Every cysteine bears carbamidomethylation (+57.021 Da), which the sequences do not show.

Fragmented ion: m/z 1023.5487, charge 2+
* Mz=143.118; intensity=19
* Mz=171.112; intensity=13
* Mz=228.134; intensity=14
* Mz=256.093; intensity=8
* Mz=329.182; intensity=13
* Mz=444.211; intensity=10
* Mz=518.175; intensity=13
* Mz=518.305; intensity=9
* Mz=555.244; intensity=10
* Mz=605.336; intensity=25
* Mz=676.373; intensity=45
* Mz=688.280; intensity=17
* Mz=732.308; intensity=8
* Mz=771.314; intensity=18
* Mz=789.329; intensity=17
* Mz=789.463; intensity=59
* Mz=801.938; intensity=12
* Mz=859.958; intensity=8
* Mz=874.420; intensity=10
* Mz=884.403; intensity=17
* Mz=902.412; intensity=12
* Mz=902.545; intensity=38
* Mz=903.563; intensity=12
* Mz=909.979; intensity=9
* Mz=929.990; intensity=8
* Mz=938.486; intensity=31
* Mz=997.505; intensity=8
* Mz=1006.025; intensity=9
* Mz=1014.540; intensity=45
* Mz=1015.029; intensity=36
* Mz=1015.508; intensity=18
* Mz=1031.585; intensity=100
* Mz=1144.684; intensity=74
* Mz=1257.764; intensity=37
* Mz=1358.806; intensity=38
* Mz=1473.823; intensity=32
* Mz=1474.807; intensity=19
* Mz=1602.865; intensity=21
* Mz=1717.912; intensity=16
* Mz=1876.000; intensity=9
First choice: GLGTDEDTLIEILASRTNK
Chance of being right: 90%
Modifications: none
Formula: C86H148N24O33
Calculated monoisotopic mass: 2045.0641 Da
Mass error: +9.2 ppm
Explained intensity: 91%
Cleavages seen: 14 of 18
Protein: Annexin A1 (ANXA1, P04083)
Location: 129-147
Organism: Homo sapiens
Order taken from the database: G1-L2, R16-K19
Peaks accounted for: 143.118 a2; 171.112 b2; 228.134 b3; 329.182 b4; 444.211 b5; 518.305 y4; 555.244 b6-H2O; 605.336 y5; 676.373 y6; 688.280 b7; 771.314 b8-H2O; 789.329 b8; 789.463 y7; 801.938 y14^2; 874.420 a9; 884.403 b9-H2O; 902.412 b9; 902.545 y8; 909.979 y16^2; 929.990 y17-NH3^2; 938.486 y17^2; 1014.540 p-H2O^2; 1015.029 p-NH3^2; 1015.508 b10; 1031.585 y9; 1144.684 y10; 1257.764 y11; 1358.806 y12; 1473.823 y13; 1602.865 y14; 1717.912 y15; 1876.000 y17

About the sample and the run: Sample from Homo sapiens. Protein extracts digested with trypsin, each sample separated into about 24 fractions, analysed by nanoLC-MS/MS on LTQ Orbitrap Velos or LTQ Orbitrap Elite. The proteins were cleaved with trypsin. Acquired with HCD fragmentation.